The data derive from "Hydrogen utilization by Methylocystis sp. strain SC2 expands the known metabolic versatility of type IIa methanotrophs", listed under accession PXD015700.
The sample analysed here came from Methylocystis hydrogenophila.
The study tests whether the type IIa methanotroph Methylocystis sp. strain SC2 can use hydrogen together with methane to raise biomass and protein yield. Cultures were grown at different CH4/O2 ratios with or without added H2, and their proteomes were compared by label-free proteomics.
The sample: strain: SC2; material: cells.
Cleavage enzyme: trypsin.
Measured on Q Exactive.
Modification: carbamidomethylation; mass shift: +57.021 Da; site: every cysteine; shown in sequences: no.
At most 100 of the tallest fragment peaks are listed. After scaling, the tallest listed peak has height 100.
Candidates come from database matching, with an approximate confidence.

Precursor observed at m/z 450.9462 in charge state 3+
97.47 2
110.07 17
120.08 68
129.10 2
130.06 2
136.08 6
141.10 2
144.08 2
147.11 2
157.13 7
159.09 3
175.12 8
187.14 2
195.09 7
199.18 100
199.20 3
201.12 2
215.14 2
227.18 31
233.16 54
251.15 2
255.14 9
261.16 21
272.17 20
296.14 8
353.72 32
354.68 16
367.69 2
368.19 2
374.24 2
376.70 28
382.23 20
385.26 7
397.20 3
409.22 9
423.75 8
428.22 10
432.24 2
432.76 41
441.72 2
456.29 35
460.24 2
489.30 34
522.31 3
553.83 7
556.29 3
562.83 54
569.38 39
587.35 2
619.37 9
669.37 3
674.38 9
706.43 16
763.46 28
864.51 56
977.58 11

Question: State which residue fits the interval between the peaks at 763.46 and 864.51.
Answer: The gap amounts to 101.05; the matching residue is threonine (T) at residue mass 101.05.

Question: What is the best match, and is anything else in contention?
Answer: LLFLTGHLALPR (prob. 0.99)

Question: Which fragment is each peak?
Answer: 175.12 [y1]; 272.17 [y2]; 385.26 [y3]; 456.29 [y4]; 569.38 [y5]; 706.43 [y6]; 353.72 [y6 2+]; 763.46 [y7]; 382.23 [y7 2+]; 864.51 [y8]; 432.76 [y8 2+]; 977.58 [y9]; 489.30 [y9 2+]; 562.83 [y10 2+]; 619.37 [y11 2+]; 227.18 [b2]; 374.24 [b3]; 255.14 [y2-NH3]; 423.75 [y8-H2O 2+]; 553.83 [y10-H2O 2+]; 199.18 [a2]; 187.14 [internal LT-CO]; 195.09 [internal GH]; 215.14 [internal LT]; 233.16 [internal LF-CO]; 251.15 [internal HL]; 261.16 [internal LF]; 296.14 [internal TGH]; 409.22 [internal LTGH]; 110.07 [H immonium]; 120.08 [F immonium]

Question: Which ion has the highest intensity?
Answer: m/z 199.18: a2, the first 2 residues (LL), charge 1+, minus CO.

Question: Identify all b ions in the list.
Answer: b2 and b3.